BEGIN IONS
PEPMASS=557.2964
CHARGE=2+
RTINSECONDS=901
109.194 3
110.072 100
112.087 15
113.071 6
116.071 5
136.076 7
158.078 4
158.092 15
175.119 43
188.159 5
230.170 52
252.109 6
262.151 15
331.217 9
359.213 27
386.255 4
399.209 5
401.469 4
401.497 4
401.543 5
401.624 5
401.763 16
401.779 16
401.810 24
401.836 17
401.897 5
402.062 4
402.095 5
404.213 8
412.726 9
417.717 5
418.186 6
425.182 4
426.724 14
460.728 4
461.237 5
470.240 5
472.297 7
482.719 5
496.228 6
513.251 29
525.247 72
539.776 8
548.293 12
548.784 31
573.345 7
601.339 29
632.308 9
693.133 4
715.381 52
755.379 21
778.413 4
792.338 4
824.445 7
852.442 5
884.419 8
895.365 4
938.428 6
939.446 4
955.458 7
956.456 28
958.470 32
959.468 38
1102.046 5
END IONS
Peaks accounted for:
y1: 175.119
y2: 262.151
y3: 399.209
y4: 513.251
y6: 755.379
b1: 359.213
b2: 472.297
b3: 601.339
b4: 715.381
b5: 852.442
b5^2+: 426.724
b6^2+: 470.240
y1-17: 158.092
y4-17: 496.228
b5-18^2+: 417.717
b6-18^2+: 461.237
a1: 331.217
a3: 573.345
a5: 824.445
p-18^2+: 548.293
p-17^2+: 548.784
internal NH: 252.109
immonium H: 110.072
immonium R-17: 112.087
cleaved tag: 230.170
First choice: (+229.16)-ELENHSR (prob. 0.98)
Chemical formula: C43[13C]4H77N14[15N]O16
Protein match: Transcription factor EB (Tfeb, A0A8I6ATP3)
Residues: 449-455
Protein's organism: Rattus norvegicus
Measured neutral mass: 1112.578 Da
Order not fixed by the main ion series: none

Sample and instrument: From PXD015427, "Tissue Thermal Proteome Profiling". Organism of origin: Rattus norvegicus. Enzyme: trypsin. MS instrument: Q Exactive | fragmentation: HCD.